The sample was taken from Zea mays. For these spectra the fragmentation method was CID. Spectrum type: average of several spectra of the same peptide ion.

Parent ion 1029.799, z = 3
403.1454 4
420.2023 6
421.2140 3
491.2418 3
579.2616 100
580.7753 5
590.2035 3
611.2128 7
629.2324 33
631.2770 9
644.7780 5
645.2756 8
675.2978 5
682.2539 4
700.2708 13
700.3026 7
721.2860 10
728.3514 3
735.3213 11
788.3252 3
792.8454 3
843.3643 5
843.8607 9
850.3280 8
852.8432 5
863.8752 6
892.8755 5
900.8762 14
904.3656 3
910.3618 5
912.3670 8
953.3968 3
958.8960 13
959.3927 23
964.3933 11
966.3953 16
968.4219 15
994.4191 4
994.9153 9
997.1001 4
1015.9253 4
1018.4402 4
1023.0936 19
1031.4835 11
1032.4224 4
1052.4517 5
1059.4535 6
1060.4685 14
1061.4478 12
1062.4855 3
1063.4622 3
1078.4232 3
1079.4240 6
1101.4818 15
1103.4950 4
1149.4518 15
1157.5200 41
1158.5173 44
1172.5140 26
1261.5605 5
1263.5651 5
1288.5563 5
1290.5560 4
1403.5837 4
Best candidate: KLGLSIDEDEAPEADTDMPPLEDDAGESK
Confidence: 0.90
Close rivals: -
PTMs: none | Chemical formula: C128H203N31O55S | Theoretical neutral mass: 3086.3762 Da | Order not shown by the fragments: K1-E10, E13-T16, P20-L21, G26-K29
Ion assignments: 403.1454 int(ADTD) | 420.2023 y4 | 491.2418 y5 | 579.2616 y11²⁺ | 629.2324 int(PEADTD) | 644.7780 y12²⁺ | 645.2756 y12²⁺ M+1 | 721.2860 y7 | 850.3280 y8 | 910.3618 y17²⁺ | 958.8960 y18²⁺ | 959.3927 y18²⁺ M+1 | 994.4191 y19²⁺ | 994.9153 y19²⁺ M+1 | 1060.4685 y10 | 1157.5200 y11 | 1158.5173 y11 M+1 | 1288.5563 y12 | 1290.5560 b24-NH3²⁺ | 1403.5837 y13